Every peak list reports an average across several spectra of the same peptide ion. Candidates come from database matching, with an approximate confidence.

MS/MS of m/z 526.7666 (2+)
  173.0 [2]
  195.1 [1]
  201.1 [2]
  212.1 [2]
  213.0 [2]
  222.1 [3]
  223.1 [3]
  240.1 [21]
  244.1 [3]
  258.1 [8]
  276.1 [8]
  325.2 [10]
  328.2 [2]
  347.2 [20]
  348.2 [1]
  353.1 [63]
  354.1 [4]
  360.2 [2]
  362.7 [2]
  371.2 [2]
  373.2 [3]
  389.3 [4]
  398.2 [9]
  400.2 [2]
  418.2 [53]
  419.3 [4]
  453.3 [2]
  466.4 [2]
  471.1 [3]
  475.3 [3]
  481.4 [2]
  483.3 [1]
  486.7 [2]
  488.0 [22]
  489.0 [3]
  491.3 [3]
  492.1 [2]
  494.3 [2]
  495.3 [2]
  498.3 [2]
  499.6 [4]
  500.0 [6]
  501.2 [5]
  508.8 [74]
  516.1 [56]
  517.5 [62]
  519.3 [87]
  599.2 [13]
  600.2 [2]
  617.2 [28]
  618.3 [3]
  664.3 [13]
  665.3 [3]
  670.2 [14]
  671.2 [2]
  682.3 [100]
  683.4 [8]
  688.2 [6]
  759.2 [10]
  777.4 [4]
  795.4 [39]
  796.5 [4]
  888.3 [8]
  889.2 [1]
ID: EQLYTAAEK [uncertain] or EQIYTAAEK [uncertain]
These differ only by I and L, which have the same mass.
Explained peaks for the first candidate: 276.1 y2 | 347.2 y3 | 418.2 y4 | 519.3 y5 | 682.3 y6 | 795.4 y7 | 398.2 y7 2+ | 258.1 b2 | 371.2 b3 | 664.3 y6-H2O | 240.1 b2-H2O | 353.1 b3-H2O | 617.2 b5-H2O | 759.2 b7-H2O | 888.3 b8-H2O | 517.5 precursor-H2O 2+ | 419.3 y4 isotope | 683.4 y6 isotope | 796.5 y7 isotope | 889.2 b8-H2O isotope

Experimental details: The sample was obtained from Schizosaccharomyces pombe. Fragmentation = CID. MS2 resolution: low (0.5 m/z tolerance).